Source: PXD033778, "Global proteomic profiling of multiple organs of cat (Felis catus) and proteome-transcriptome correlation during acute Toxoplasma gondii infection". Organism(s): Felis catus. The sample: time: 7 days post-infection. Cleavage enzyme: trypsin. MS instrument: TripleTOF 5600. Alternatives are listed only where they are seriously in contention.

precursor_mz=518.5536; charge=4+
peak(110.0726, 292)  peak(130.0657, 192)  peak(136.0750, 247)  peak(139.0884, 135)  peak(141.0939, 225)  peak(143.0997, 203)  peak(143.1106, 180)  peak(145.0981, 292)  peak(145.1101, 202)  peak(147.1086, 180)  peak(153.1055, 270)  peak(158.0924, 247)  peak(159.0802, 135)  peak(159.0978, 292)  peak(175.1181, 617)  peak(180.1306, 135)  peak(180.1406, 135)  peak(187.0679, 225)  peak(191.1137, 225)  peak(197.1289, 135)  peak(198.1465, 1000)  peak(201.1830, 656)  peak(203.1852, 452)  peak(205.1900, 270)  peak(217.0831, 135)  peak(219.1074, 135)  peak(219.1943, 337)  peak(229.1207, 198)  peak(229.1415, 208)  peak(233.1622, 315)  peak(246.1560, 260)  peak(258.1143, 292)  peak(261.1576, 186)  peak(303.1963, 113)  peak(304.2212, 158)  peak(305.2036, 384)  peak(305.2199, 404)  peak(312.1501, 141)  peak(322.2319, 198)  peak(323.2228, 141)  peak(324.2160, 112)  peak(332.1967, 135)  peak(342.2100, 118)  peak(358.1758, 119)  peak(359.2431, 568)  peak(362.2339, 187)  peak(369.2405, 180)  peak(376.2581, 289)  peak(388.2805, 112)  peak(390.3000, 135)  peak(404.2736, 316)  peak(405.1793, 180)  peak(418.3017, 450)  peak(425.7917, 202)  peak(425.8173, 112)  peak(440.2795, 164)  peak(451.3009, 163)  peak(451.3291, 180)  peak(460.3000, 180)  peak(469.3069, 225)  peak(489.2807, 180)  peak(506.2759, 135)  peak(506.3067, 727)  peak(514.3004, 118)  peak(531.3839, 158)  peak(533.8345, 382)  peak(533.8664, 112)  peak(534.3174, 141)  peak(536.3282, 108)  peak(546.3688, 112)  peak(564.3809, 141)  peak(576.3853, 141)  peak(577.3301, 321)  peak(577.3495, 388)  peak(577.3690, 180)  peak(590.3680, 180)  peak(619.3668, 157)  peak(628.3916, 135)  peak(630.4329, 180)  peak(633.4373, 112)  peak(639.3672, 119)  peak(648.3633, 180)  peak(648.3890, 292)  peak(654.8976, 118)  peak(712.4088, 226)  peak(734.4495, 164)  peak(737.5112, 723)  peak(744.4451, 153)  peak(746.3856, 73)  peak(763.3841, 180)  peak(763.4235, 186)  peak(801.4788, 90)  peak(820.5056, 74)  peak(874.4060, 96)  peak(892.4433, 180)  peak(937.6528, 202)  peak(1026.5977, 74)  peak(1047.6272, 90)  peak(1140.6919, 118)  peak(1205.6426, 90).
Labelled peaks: 175.12 (y1), 246.16 (y2), 359.24 (y3), 506.31 (y4), 577.35 (y5), 648.39 (y6), 763.42 (y7), 892.44 (y8), 737.51 (b1), 533.83 (b4^2+), 654.90 (b6^2+), 712.41 (b7^2+), 158.09 (y1-NH3), 342.21 (y3-NH3), 489.28 (y4-NH3), 746.39 (y7-NH3), 514.30 (p-NH3^4+), 332.20 (internal AFL)
Suggested sequence: (itraq8)-K(itraq8)ISEIEDAAFLAR, 0.99
Modified residues: an iTRAQ 8-plex tag on the N-terminus and an iTRAQ 8-plex tag on K1
Chemical formula: C79[13C]14H155N23[15N]2O27
Calculated mass: 2070.1935 Da
Mass error: -3.9 ppm
Backbone bonds with an ion: 10 of 12
Organism: Felis catus
Order taken from the database: I2-E4